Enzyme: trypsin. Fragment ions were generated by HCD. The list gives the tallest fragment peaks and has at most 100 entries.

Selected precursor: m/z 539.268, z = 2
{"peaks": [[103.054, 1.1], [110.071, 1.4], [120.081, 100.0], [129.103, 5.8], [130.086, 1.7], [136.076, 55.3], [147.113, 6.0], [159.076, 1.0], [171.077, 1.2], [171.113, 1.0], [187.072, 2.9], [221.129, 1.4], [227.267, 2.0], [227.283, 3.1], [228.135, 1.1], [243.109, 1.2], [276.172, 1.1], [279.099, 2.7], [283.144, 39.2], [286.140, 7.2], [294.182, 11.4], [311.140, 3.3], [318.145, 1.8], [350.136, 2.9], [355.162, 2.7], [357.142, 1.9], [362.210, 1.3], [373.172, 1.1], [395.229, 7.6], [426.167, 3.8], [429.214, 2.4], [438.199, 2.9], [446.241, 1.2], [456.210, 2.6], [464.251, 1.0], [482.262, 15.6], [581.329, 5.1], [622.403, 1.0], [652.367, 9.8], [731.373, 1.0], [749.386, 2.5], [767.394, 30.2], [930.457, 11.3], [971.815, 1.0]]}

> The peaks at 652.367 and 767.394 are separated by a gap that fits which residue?
Spacing 115.027 -> aspartate (D), residue mass 115.027.

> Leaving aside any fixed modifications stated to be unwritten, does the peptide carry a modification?
No, none.

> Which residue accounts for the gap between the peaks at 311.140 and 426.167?
The gap comes to 115.027. The residue that fits is aspartate (D), residue mass 115.027.

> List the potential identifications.
FYDAVSTFK [very high]

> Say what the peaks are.
120.08 -> immonium F | 129.10 -> y1-H2O | 130.09 -> y1-NH3 | 136.08 -> immonium Y | 147.11 -> y1 | 159.08 -> DA-CO internal | 171.11 -> AV internal | 187.07 -> DA internal | 276.17 -> y2-H2O | 279.10 -> YD internal | 283.14 -> a2 | 286.14 -> DAV internal | 294.18 -> y2 | 311.14 -> b2 | 350.14 -> YDA internal | 373.17 -> DAVS internal | 395.23 -> y3 | 426.17 -> b3 | 464.25 -> y4-H2O | 482.26 -> y4 | 581.33 -> y5 | 652.37 -> y6 | 749.39 -> y7-H2O | 767.39 -> y7 | 930.46 -> y8

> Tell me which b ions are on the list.
b2 and b3.

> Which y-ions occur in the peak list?
y1, y2, y3, y4, y5, y6, y7 and y8.

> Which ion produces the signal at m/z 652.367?
Ion y6 is the peak at m/z 652.367: the last 6 residues (AVSTFK), charge 1+.

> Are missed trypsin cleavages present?
It has none.